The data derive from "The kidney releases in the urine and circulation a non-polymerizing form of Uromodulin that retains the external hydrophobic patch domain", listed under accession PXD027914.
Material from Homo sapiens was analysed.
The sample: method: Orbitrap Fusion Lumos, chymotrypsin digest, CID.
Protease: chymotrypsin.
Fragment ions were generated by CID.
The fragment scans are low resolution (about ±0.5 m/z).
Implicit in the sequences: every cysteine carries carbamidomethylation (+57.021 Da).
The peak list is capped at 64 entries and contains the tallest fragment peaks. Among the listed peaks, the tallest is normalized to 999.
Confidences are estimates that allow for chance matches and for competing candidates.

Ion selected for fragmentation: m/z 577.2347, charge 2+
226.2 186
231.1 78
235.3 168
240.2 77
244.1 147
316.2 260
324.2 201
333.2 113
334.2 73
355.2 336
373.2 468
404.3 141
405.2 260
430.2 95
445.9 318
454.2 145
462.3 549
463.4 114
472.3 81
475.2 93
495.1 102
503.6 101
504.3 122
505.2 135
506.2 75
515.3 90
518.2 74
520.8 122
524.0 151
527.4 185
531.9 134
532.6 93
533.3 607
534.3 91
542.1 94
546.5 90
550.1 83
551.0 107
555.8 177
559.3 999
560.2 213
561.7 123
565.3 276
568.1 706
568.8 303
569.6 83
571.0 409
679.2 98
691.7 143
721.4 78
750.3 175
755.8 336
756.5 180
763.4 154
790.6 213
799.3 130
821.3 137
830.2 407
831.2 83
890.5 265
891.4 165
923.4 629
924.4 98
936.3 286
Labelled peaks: y3 at 333.2, y4 at 404.3, y5 at 475.2, y7 at 763.4, y8 at 923.4, y8^2 at 462.3, b2 at 231.1, b4 at 551.0, b5 at 679.2, b6 at 750.3, b7 at 821.3, b8 at 936.3, y3-NH3 at 316.2, b3-H2O at 373.2, p-H2O^2 at 568.1, y8+i at 924.4
Peptide candidates:
* TECCQAADKA - 0.99
Elemental formula: C43H72N14O19S2
Error: +0.8 ppm
Backbone bonds with an ion: 7 of 9
Cleavage: one end was not made by the enzyme
Residues the ladder does not order: T1-E2, K9-A10